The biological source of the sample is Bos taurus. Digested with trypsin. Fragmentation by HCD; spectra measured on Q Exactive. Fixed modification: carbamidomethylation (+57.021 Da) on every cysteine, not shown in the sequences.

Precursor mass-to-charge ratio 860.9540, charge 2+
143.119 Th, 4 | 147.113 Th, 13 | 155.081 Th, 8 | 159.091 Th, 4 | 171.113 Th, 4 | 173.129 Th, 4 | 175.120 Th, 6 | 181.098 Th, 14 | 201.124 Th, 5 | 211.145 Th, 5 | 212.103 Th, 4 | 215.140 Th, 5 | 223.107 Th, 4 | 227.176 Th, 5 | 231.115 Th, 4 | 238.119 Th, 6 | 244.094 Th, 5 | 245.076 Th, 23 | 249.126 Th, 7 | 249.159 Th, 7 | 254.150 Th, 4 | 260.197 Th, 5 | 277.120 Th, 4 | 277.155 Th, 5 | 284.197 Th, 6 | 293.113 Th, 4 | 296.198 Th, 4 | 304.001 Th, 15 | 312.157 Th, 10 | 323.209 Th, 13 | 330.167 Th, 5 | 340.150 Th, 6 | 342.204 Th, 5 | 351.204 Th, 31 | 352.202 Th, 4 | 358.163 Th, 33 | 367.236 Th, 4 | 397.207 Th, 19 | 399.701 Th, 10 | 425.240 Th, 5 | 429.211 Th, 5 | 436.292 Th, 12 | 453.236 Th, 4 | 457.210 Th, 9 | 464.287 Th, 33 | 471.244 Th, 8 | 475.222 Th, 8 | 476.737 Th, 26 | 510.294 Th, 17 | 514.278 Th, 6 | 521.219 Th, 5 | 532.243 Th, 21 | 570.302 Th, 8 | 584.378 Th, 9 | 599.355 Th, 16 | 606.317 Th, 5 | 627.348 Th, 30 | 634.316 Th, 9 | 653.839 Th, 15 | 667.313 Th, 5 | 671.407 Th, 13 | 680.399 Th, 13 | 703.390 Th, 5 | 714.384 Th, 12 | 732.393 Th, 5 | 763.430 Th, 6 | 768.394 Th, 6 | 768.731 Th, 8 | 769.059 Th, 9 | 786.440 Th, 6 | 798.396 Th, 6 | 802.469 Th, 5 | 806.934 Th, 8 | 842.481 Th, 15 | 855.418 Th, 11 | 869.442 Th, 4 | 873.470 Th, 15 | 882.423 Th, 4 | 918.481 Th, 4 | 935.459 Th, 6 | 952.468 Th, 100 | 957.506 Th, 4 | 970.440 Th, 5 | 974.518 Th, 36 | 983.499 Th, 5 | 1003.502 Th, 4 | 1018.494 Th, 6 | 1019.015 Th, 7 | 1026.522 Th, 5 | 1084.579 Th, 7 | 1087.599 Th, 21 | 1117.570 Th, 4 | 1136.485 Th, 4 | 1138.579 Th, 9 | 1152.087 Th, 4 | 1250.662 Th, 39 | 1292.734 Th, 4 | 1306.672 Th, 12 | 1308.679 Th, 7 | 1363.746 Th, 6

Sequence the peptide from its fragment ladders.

From precursor m/z 860.9540 and charge 2+, the neutral mass comes to 1719.893 Da.

Stepping through the y ions from the C-terminus, beginning from water plus a proton (19.018):
y1 147.113: +128.095 = K
y2 260.197: +113.084 = L/I
y(n) 584.378: +324.181 = an unread stretch
y(n) 671.407: +87.029 = S
y(n) 786.440: +115.033 = D
y(n) 873.470: +87.030 = S
y(n) 974.518: +101.048 = T
y(n) 1087.599: +113.081 = L/I
y(n) 1250.662: +163.063 = Y
y(n) 1363.746: +113.084 = L/I
Last y -> MH+ (whole peptide): 357.15 = an unread stretch

The b-ion series, read from the N-terminus, with a start of 1.007 (one proton):
b2 245.076: +244.069 = perhaps D + E, or M(+15.99) + P (order unknown)
b3 358.163: +113.087 = L/I
b4 471.244: +113.081 = L/I
b5 634.316: +163.072 = Y

Partial sequence: [gap 244.069]LLYLTSDS[gap 324.181]LK. Each L may be isoleucine.

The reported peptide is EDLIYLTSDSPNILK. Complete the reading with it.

The gap of 244.069 is ED, calculated 244.070.
The gap of 324.181 is PNI, calculated 324.180.
The whole peptide comes to 1719.893 Da, against 1719.893 measured.

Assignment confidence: 99%
Identified fragments: 147.113 y1, 260.197 y2, 584.378 y5, 671.407 y6, 786.440 y7, 873.470 y8, 974.518 y9, 1087.599 y10, 1250.662 y11, 1363.746 y12, 245.076 b2, 358.163 b3, 471.244 b4, 634.316 b5, 340.150 b3-H2O, 453.236 b4-H2O, 330.167 a3, 606.317 a5, 342.204 internal DLI